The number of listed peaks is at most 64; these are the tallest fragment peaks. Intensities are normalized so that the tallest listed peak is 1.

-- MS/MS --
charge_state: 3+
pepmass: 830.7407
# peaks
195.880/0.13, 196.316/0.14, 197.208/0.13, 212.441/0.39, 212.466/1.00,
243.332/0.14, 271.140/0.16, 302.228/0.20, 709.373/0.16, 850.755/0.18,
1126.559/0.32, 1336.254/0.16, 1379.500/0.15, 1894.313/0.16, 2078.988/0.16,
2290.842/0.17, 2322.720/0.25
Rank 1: QAAQTQPSQSSHLPQNQQQQQK [weak, 60%]
Neutral mass: 2489.200 Da
Identified fragments: 271.140 [b3], 1126.559 [y9]

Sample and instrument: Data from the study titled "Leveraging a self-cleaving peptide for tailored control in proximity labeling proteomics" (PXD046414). This sample is of Homo sapiens origin. Proteins were cut into peptides with trypsin. MS/MS acquired on Q Exactive HF. Fragment m/z values are singly charged equivalents where a charge could be assigned, and as recorded otherwise.